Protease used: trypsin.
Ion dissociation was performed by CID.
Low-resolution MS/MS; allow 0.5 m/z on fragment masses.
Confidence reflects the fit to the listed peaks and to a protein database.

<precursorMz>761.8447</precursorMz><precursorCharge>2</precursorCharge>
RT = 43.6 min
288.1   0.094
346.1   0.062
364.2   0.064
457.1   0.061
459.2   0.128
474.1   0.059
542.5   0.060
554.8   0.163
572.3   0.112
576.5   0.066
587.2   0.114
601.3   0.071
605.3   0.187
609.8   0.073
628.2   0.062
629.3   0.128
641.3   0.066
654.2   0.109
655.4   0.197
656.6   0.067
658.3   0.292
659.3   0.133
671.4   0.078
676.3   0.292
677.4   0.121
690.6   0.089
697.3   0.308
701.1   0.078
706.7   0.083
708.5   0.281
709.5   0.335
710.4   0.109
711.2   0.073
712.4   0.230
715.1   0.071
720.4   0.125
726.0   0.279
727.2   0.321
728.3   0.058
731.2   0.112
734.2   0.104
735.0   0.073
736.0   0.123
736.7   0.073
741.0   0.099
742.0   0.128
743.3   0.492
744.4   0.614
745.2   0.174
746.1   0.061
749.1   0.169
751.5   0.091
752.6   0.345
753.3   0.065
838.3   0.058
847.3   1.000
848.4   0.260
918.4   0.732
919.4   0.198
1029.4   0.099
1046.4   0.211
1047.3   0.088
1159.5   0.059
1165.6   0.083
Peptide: ESFLQAPAC(+57.02)DEAGK
Conf.: probable
PTMs: carbamidomethylation on C9 | Chemical formula: C64H99N17O24S | Calculated monoisotopic mass: 1521.6770 Da | Precursor error: -1.4 ppm | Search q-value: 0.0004 | Measured neutral mass: 1521.675 Da
Ion assignments:
288.1   0.094 (none)
346.1   0.062 (b3-H2O)
364.2   0.064 (b3)
457.1   0.061 (none)
459.2   0.128 (b4-H2O)
474.1   0.059 (none)
542.5   0.060 (none)
554.8   0.163 (none)
572.3   0.112 (none)
576.5   0.066 (none)
587.2   0.114 (b5-H2O)
601.3   0.071 (none)
605.3   0.187 (b5)
609.8   0.073 (none)
628.2   0.062 (none)
629.3   0.128 (none)
641.3   0.066 (none)
654.2   0.109 (none)
655.4   0.197 (none)
656.6   0.067 (none)
658.3   0.292 (b6-H2O)
659.3   0.133 (none)
671.4   0.078 (none)
676.3   0.292 (b6)
677.4   0.121 (b6 isotope)
690.6   0.089 (none)
697.3   0.308 (y13(2+))
701.1   0.078 (none)
706.7   0.083 (none)
708.5   0.281 (none)
709.5   0.335 (none)
710.4   0.109 (none)
711.2   0.073 (none)
712.4   0.230 (none)
715.1   0.071 (none)
720.4   0.125 (none)
726.0   0.279 (none)
727.2   0.321 (none)
728.3   0.058 (none)
731.2   0.112 (none)
734.2   0.104 (none)
735.0   0.073 (none)
736.0   0.123 (none)
736.7   0.073 (none)
741.0   0.099 (none)
742.0   0.128 (none)
743.3   0.492 (none)
744.4   0.614 (none)
745.2   0.174 (none)
746.1   0.061 (none)
749.1   0.169 (none)
751.5   0.091 (none)
752.6   0.345 (p-H2O(2+))
753.3   0.065 (none)
838.3   0.058 (none)
847.3   1.000 (y8)
848.4   0.260 (y8 isotope)
918.4   0.732 (y9)
919.4   0.198 (y9 isotope)
1029.4   0.099 (y10-NH3)
1046.4   0.211 (y10)
1047.3   0.088 (y10 isotope)
1159.5   0.059 (y11)
1165.6   0.083 (none)